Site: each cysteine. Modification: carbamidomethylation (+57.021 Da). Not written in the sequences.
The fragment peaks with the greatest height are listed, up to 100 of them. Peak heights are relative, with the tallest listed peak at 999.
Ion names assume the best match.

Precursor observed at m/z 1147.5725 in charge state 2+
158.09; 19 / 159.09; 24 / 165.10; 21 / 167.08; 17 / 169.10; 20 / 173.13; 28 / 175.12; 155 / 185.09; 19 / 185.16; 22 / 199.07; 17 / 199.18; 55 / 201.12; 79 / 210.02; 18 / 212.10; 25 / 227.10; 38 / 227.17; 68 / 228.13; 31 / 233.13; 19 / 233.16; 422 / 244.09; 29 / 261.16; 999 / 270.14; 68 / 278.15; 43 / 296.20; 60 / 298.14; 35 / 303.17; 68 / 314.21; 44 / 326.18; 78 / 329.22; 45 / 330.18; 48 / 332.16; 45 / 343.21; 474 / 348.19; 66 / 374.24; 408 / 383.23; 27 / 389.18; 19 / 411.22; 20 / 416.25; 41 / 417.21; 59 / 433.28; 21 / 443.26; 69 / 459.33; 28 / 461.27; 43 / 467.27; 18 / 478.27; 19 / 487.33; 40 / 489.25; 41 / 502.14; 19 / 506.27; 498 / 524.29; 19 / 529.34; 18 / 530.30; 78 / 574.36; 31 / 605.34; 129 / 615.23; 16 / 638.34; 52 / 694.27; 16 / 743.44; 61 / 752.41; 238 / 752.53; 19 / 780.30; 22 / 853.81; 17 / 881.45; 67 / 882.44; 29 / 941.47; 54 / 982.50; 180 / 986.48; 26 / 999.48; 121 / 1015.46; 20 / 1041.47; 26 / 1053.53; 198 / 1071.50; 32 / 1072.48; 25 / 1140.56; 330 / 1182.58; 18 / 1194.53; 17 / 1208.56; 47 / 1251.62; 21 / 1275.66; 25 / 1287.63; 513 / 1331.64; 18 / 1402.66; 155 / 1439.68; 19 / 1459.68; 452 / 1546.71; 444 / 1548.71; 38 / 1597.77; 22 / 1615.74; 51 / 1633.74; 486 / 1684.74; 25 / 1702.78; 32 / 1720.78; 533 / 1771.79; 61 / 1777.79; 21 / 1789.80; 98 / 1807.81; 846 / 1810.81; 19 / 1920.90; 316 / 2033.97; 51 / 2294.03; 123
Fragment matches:
158.09  y1-NH3
169.10  internal PA
173.13  internal LS-CO
175.12  y1
199.18  internal IL-CO
201.12  internal LS
227.17  internal IL
233.16  a2
261.16  b2
296.20  internal ILS-H2O
314.21  internal ILS
326.18  y3-NH3
332.16  internal YPA
343.21  y3
374.24  b3
459.33  a4
461.27  internal FILS
487.33  b4
489.25  y4-NH3
506.27  y4
574.36  b5
605.34  y5
752.41  y6
881.45  y7
982.50  y8
1053.53  y9
1140.56  y10
1287.63  y11
1402.66  y12
1459.68  y13
1546.71  y14
1615.74  y15-H2O
1633.74  y15
1702.78  y16-H2O
1720.78  y16
1789.80  y17-H2O
1807.81  y17
1920.90  y18
2033.97  y19
Best candidate: LFILSSSSGDFSATEFVYPAR - confident, 99%
PTMs: none; Elemental formula: C106H156N24O33; Monoisotopic mass: 2293.1267 Da; Explained intensity: 81%; Cleavages seen: 18 of 20; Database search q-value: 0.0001; Observed mass: 2293.130 Da; Order not fixed by the main ion series: L1-F2, P19-A20

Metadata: Origin (species): Rattus norvegicus. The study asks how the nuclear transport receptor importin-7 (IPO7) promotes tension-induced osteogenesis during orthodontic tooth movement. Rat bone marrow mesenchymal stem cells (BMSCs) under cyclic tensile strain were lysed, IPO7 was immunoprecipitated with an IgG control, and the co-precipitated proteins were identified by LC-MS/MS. Recorded for this sample: material: bone marrow mesenchymal stem cells (lysate); pull-down: IgG control; extract: immunoprecipitate. Protease used: trypsin. The experiment used Q Exactive as its mass spectrometer. Fragment m/z values are singly charged equivalents where a charge could be assigned, and as recorded otherwise.